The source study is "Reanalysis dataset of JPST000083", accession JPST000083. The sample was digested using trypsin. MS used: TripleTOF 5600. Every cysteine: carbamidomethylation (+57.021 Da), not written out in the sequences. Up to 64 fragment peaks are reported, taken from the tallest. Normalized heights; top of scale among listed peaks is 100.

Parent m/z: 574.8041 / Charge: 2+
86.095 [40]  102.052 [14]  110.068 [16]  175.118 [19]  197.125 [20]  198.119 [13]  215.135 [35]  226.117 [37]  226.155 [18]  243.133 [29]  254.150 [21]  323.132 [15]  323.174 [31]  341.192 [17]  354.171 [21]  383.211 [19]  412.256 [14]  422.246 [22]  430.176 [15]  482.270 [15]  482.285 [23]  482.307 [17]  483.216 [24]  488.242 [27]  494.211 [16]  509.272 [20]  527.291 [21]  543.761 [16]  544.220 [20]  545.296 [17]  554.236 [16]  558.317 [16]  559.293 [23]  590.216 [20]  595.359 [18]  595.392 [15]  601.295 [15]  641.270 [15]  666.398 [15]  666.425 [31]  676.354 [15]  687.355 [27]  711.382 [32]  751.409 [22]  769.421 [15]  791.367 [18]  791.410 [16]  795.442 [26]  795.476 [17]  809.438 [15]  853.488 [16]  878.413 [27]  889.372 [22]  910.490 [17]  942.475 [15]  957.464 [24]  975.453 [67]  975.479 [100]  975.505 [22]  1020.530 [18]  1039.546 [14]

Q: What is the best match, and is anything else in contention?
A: [Gln->pyro-Glu]-QLEEALVHAR
Posterior probability: 99%

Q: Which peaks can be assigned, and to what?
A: y1 at 175.118; y3 at 383.211; y4 at 482.285; y5 at 595.359; y6 at 666.398; y7 at 795.442; b3 at 354.171; b4 at 483.216; b5 at 554.236; y9-NH3 at 1020.530; b9-NH3 at 957.464; a2 at 197.125; Imm-L/I at 86.095; Imm-H at 110.068

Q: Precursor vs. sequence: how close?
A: By calculation the m/z is 574.8066, which means an error of -4.3 ppm.

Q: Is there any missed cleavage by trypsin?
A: No site was missed.